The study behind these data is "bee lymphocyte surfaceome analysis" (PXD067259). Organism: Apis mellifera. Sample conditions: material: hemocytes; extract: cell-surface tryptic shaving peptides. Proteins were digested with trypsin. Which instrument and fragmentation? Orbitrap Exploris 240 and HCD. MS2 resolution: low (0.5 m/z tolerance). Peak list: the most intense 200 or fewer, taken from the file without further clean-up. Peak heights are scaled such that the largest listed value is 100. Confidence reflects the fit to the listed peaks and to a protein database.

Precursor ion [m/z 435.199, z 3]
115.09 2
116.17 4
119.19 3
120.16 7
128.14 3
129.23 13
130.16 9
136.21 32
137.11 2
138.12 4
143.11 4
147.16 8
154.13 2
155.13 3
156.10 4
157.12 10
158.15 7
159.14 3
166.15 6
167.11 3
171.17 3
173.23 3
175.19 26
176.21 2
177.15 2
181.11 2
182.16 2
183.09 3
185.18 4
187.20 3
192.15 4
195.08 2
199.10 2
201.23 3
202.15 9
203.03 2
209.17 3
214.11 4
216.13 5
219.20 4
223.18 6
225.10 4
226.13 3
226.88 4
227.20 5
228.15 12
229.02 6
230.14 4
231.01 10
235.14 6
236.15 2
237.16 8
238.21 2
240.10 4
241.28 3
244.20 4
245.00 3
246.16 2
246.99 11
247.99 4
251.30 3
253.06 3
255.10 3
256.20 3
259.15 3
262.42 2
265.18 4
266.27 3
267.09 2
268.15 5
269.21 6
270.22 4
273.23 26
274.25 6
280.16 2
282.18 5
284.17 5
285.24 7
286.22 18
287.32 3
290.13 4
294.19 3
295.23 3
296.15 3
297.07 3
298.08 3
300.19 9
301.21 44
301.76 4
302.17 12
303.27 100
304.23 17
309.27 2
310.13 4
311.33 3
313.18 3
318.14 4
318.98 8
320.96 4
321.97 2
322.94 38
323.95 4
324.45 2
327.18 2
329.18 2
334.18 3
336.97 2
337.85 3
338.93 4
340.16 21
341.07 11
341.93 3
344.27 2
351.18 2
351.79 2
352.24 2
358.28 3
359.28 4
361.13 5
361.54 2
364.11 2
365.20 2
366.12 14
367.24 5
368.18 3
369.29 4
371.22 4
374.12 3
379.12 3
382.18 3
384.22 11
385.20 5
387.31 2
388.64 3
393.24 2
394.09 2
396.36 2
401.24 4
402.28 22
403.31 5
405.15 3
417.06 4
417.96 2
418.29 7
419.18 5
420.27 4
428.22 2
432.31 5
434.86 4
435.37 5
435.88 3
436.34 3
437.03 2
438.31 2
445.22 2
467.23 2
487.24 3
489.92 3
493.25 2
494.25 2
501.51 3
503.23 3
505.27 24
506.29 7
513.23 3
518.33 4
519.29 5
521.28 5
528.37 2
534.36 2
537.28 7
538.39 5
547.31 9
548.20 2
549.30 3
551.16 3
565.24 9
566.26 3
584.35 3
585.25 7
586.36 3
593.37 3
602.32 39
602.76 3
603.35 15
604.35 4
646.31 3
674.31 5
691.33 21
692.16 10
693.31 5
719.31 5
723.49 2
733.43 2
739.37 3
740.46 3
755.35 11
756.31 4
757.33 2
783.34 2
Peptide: HYTYHPSDQR
Assignment confidence: 99%
Could also be: n/a
Formula: C57H78N18O18
Theoretical neutral mass: 1302.5741 Da
Matched intensity: 32%
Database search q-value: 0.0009
Order not shown by the fragments: H1-Y2
Peak labels: 175.19 is y1 | 303.27 is y2 | 418.29 is y3 | 505.27 is y4 | 602.32 is y5 | 739.37 is y6 | 301.21 is b2 | 402.28 is b3 | 157.12 is y1-H2O | 286.22 is y2-NH3 | 384.22 is b3-H2O | 547.31 is b4-H2O | 273.23 is a2 | 565.24 is b4 or b9++ | 136.21 is Imm-Y | 403.31 is b3 iso1 | 506.29 is y4 iso1 | 548.20 is b4-H2O iso1